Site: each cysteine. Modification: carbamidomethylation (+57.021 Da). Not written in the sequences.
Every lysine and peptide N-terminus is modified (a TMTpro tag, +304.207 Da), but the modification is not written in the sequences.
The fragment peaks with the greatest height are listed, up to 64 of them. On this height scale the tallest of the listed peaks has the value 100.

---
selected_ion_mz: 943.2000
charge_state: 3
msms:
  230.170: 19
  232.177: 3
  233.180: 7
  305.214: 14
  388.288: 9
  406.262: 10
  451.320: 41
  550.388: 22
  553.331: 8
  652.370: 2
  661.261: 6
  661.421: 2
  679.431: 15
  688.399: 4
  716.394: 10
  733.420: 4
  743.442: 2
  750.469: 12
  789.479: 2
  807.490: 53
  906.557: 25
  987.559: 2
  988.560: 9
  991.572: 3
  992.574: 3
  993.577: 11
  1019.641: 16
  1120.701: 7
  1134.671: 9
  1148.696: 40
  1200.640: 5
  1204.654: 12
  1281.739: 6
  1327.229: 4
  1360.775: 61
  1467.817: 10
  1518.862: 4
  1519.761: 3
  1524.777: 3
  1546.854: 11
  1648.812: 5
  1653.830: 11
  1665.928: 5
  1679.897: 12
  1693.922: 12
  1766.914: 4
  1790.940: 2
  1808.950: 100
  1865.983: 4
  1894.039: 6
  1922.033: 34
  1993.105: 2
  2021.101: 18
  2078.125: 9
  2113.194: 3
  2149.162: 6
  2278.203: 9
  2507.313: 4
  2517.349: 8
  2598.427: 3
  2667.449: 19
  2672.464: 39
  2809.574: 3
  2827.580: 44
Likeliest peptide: TFYKPDWFDIVGAEVK
Posterior probability: 0.99
Other contenders: none
Share of listed intensity explained: 76%
Bonds covered: 14 of 15
Observed mass: 2826.578 Da
Matched peaks: 305.214 (cleaved tag); 406.262 (b1); 451.320 (y1); 550.388 (y2); 553.331 (b2); 661.261 (int(PDWFD)); 661.421 (y3-H2O); 679.431 (y3); 688.399 (a3); 716.394 (b3); 743.442 (int(FYK)); 750.469 (y4); 789.479 (y5-H2O); 807.490 (y5); 906.557 (y6); 1019.641 (y7); 1120.701 (a4); 1134.671 (y8); 1148.696 (b4); 1281.739 (y9); 1360.775 (b6); 1467.817 (y10); 1518.862 (a7); 1546.854 (b7); 1665.928 (a8); 1679.897 (y12); 1693.922 (b8); 1790.940 (b9-H2O); 1808.950 (b9); 1894.039 (a10); 1922.033 (b10); 1993.105 (a11); 2021.101 (b11); 2078.125 (b12); 2149.162 (b13); 2278.203 (b14); 2827.580 (parent)

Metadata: Sample origin: Python bivittatus. The sample: material: heart ventricle tissue; mixed: pooled feeding timepoints (TMT multiplex). Digestion enzyme: trypsin. Instrument used: Q Exactive HF-X. Peaks come from MaxQuant's processed lists, in which most multiply charged fragments are given as 1+.